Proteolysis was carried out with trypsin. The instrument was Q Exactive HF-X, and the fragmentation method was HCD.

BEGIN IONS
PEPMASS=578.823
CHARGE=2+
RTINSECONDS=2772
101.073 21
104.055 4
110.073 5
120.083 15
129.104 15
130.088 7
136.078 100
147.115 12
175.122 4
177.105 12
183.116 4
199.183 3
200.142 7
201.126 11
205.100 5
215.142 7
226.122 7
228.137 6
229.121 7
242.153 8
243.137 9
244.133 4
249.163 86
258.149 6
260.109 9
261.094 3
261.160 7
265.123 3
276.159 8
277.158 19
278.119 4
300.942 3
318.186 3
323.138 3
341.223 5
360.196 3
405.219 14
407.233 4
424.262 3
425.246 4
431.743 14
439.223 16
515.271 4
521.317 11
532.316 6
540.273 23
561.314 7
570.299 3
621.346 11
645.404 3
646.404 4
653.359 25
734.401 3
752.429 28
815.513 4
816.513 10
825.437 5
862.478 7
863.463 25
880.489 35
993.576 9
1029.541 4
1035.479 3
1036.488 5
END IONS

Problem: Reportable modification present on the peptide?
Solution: None.

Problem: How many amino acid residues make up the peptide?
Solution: Residue count: 9.

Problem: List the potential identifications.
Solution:
  YLQVLTYEK: 99%

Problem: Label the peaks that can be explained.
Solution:
101.073	immonium Q
129.104	y1-H2O
130.088	y1-NH3
136.078	immonium Y
147.115	y1
200.142	QV-CO internal
215.142	LT internal
228.137	QV internal
242.153	LQ internal
249.163	a2
258.149	y2-H2O
265.123	TY internal
276.159	y2
277.158	b2
341.223	LQV internal
405.219	b3
431.743	y7-H2O++
439.223	y3
540.273	y4
653.359	y5
752.429	y6
862.478	y7-H2O
880.489	y7
993.576	y8

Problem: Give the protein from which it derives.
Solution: Glycosyltransferase 2-like domain-containing protein (CKN69_00255, A0A7Z8G6Z4, Carnobacterium divergens), residues 221 to 229.

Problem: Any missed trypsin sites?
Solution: None.